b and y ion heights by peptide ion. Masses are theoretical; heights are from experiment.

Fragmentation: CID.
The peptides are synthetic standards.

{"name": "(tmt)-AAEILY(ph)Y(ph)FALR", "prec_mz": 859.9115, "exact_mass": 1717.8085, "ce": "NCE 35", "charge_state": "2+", "peaks": [[288.203, 26, "y2"], [301.207, 47, "b1"], [359.240, 35, "y3"], [372.244, 49, "b2"], [375.173, 19, "y5++"], [496.688, 11, "y6++"], [501.287, 100, "b3"], [506.309, 17, "y4"], [553.230, 3, "y7++"], [609.772, 16, "y8++"], [614.371, 100, "b4"], [674.293, 36, "y9++"], [709.811, 28, "y10++"], [727.455, 94, "b5"], [749.338, 39, "y5"], [970.485, 50, "b6"], [992.368, 44, "y6"], [1105.452, 79, "y7"], [1213.515, 29, "b7"], [1218.536, 79, "y8"], [1347.579, 31, "y9"], [1360.583, 31, "b8"], [1418.616, 48, "y10"], [1431.620, 86, "b9"], [1544.704, 71, "b10"]]}

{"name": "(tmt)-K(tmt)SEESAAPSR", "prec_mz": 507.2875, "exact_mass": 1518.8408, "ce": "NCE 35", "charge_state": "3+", "peaks": [[175.119, 20, "y1"], [215.624, 2, "y4++"], [251.143, 3, "y5++"], [262.151, 3, "y2"], [294.659, 7, "y6++"], [337.734, 7, "b2++"], [359.204, 12, "y3"], [402.255, 30, "b3++"], [423.701, 2, "y8++"], [430.241, 18, "y4"], [466.776, 43, "b4++"], [501.278, 100, "y5"], [510.292, 6, "b5++"], [545.811, 38, "b6++"], [581.329, 80, "b7++"], [587.428, 3, "b1"], [588.310, 31, "y6"], [629.856, 7, "b8++"], [673.372, 52, "b9++"], [674.460, 18, "b2"], [717.353, 18, "y7"], [803.503, 1, "b3"], [846.395, 2, "y8"], [932.545, 1, "b4"], [933.427, 7, "y9"], [1161.652, 2, "b7"]]}

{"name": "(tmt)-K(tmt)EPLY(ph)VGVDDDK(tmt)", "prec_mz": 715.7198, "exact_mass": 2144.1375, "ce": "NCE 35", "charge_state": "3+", "peaks": [[294.218, 10, "b1++"], [303.668, 1, "y3++"], [358.739, 55, "b2++"], [376.276, 81, "y1"], [407.265, 5, "b3++"], [463.807, 31, "b4++"], [488.761, 4, "y7++"], [491.303, 41, "y2"], [585.322, 100, "b5++"], [587.428, 20, "b1"], [606.330, 39, "y3"], [610.276, 3, "y8++"], [634.856, 60, "b6++"], [663.367, 82, "b7++"], [666.818, 48, "y9++"], [721.357, 18, "y4"], [770.415, 51, "b9++"], [779.866, 5, "y11++"], [813.523, 5, "b3"], [820.425, 17, "y5"], [827.928, 32, "b10++"], [877.446, 51, "y6"], [885.442, 58, "b11++"], [926.608, 6, "b4"], [976.515, 21, "y7"], [1169.637, 5, "b5"], [1219.545, 4, "y8"], [1268.706, 2, "b6"], [1332.629, 3, "y9"], [1429.681, 11, "y10"]]}

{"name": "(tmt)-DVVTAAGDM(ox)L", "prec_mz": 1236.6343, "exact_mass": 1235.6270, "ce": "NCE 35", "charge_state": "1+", "peaks": [[345.197, 2, "b1"], [444.266, 11, "b2"], [522.223, 2, "y5"], [543.334, 20, "b3"], [644.382, 21, "b4"], [694.308, 2, "y7"], [715.419, 34, "b5"], [786.456, 45, "b6"], [793.376, 1, "y8"], [843.477, 13, "b7"], [892.444, 2, "y9"], [958.504, 100, "b8"], [1105.540, 17, "b9"]]}

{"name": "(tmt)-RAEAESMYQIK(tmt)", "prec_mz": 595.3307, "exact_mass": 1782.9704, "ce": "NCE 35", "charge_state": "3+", "peaks": [[293.679, 6, "b3++"], [309.213, 1, "y3++"], [329.198, 2, "b4++"], [376.276, 47, "y1"], [386.271, 2, "b1"], [390.744, 2, "y4++"], [393.719, 14, "b5++"], [437.235, 17, "b6++"], [456.265, 1, "y5++"], [489.360, 63, "y2"], [502.755, 37, "b7++"], [564.302, 2, "y7++"], [584.287, 32, "b8++"], [586.351, 5, "b3"], [599.821, 3, "y8++"], [617.418, 29, "y3"], [648.316, 100, "b9++"], [657.388, 1, "b4"], [704.858, 23, "b10++"], [780.482, 20, "y4"], [786.431, 5, "b5"], [873.463, 7, "b6"], [911.522, 2, "y5"], [998.554, 4, "y6"], [1004.503, 14, "b7"], [1167.567, 6, "b8"], [1295.625, 2, "b9"]]}

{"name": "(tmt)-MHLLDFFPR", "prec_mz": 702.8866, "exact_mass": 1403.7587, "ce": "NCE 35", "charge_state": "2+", "peaks": [[272.172, 4, "y2"], [361.211, 8, "b1"], [419.240, 2, "y3"], [420.236, 10, "b5++"], [454.255, 1, "y7++"], [493.770, 5, "b6++"], [498.270, 11, "b2"], [522.785, 3, "y8++"], [566.309, 100, "y4"], [567.304, 46, "b7++"], [611.354, 12, "b3"], [615.831, 3, "b8++"], [681.336, 43, "y5"], [724.438, 7, "b4"], [794.420, 8, "y6"], [839.465, 85, "b5"], [907.504, 8, "y7"], [986.533, 8, "b6"], [1044.562, 16, "y8"], [1133.602, 9, "b7"], [1230.654, 5, "b8"]]}

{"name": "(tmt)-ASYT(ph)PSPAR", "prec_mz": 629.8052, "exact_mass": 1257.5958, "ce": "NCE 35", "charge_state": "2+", "peaks": [[301.207, 4, "b1"], [343.209, 8, "y3"], [388.239, 3, "b2"], [527.294, 100, "y5"], [551.303, 4, "b3"], [732.317, 5, "b4"], [916.401, 1, "b6"], [1084.491, 2, "b8"]]}

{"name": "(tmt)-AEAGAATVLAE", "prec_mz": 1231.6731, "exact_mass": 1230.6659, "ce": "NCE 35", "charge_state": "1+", "peaks": [[430.250, 8, "b2"], [501.287, 7, "b3"], [558.308, 12, "b4"], [629.346, 24, "b5"], [700.383, 35, "b6"], [801.430, 45, "b7"], [802.430, 2, "y9"], [900.499, 55, "b8"], [1013.583, 100, "b9"], [1084.620, 71, "b10"]]}

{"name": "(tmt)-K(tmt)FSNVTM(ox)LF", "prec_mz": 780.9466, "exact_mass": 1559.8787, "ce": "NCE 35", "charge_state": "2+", "peaks": [[279.170, 2, "y2"], [426.206, 4, "y3"], [468.289, 25, "b4++"], [517.824, 21, "b5++"], [527.253, 5, "y4"], [568.347, 100, "b6++"], [587.428, 19, "b1"], [641.865, 93, "b7++"], [698.407, 79, "b8++"], [734.497, 6, "b2"], [740.365, 25, "y6"], [821.529, 5, "b3"], [935.571, 11, "b4"], [974.465, 1, "y8"], [1034.640, 30, "b5"], [1135.688, 17, "b6"], [1282.723, 2, "b7"]]}

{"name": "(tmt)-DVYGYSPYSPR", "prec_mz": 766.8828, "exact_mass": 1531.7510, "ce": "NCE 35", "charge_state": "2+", "peaks": [[272.172, 10, "y2"], [345.197, 100, "b1"], [359.204, 8, "y3"], [435.211, 2, "y7++"], [444.266, 51, "b2"], [522.267, 3, "y4"], [545.254, 6, "y9++"], [607.329, 48, "b3"], [619.320, 45, "y5"], [664.350, 42, "b4"], [706.352, 40, "y6"], [827.414, 61, "b5"], [869.415, 21, "y7"], [914.446, 88, "b6"], [926.437, 83, "y8"], [1011.498, 2, "b7"], [1089.500, 100, "y9"], [1174.562, 24, "b8"], [1188.568, 67, "y10"], [1261.594, 27, "b9"], [1358.647, 7, "b10"]]}